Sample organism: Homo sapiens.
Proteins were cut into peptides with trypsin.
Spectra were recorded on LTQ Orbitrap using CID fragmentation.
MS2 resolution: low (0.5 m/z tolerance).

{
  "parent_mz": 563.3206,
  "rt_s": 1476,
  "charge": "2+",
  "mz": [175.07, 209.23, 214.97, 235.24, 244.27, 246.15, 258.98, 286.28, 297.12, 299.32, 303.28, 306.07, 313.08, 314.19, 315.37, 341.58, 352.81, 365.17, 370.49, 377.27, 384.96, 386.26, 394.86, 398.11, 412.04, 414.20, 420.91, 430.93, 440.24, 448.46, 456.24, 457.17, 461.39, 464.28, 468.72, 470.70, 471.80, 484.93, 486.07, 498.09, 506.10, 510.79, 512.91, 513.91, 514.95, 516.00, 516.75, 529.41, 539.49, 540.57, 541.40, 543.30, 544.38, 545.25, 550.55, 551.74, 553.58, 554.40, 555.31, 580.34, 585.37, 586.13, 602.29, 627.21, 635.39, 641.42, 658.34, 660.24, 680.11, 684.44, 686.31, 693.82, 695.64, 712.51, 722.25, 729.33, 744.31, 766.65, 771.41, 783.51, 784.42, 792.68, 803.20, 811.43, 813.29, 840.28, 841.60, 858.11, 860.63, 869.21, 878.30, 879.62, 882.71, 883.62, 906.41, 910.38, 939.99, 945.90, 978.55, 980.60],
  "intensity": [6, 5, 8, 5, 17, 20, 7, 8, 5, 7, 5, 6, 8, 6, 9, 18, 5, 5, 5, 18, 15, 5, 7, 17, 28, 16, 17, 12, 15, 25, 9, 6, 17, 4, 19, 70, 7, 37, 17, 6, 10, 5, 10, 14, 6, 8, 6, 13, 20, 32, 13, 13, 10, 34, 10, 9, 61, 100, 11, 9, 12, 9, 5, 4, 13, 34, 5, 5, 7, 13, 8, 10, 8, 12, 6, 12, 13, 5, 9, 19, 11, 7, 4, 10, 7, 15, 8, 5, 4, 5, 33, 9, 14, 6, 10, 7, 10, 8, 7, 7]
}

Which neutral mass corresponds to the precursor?
Using (m/z − 1.00728) × 2, the mass is 1124.627 Da.

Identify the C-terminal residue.
It is lysine (K).

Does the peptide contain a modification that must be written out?
No, none.

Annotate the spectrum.
244.27 [y2 +PK], 440.24 [y4 +VP], 811.43 [y7 +KEN], 470.70 [y8++ +Q], 513.91 [y9++ +S], 315.37 [b3 +VSQ], 686.31 [b6 +KEN], 882.71 [b8 +VP], 297.12 [b3-H2O], 883.62 [b8 iso1]

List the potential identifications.
VSQKENVPPK
Confidence: 99%